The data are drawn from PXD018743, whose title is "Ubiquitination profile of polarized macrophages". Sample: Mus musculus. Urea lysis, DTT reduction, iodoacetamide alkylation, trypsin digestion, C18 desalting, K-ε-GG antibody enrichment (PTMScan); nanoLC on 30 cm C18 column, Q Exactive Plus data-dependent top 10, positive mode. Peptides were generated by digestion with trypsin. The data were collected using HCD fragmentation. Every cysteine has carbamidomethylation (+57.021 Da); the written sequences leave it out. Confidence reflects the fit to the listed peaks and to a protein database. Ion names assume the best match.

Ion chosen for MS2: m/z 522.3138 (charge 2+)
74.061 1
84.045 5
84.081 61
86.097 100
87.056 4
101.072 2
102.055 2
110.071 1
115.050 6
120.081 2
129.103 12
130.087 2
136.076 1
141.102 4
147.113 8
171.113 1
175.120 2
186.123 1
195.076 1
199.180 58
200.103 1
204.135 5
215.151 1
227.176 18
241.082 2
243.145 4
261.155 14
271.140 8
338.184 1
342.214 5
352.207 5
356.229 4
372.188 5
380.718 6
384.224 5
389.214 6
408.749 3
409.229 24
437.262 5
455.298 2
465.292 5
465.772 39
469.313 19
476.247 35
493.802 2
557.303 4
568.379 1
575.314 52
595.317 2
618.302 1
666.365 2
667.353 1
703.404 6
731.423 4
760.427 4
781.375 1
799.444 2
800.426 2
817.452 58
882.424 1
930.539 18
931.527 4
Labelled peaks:
  147.113 y(1)
  204.135 y(2)
  261.155 y(3)
  389.214 y(4)
  476.247 y(5)
  575.314 y(6)
  817.452 y(7)
  409.229 y(7)^2+
  930.539 y(8)
  465.772 y(8)^2+
  227.176 b(2)
  469.313 b(3)
  568.379 b(4)
  129.103 y(1)-18
  130.087 y(1)-17
  186.123 y(2)-18
  243.145 y(3)-18
  372.188 y(4)-17
  557.303 y(6)-18
  799.444 y(7)-18
  800.426 y(7)-17
  199.180 a(2)
  87.056 internal GG-28
  115.050 internal GG
  342.214 internal K(+114.04)V
  356.229 internal LK(+114.04)
  455.298 internal LK(+114.04)V
  84.045 Imm-Q-17
  84.081 Imm-K-17
  86.097 Imm-L/I
  101.072 Imm-Q
Putative IDs:
* ILK(+114.04)VSQGGK | 0.99
Modifications: a diglycine remnant of ubiquitin on K3
Chemical formula: C45H82N14O14
Theoretical neutral mass: 1042.6135 Da
Share of listed intensity explained: 87%
Backbone bonds with an ion: 8 of 8
Order not shown by the fragments: none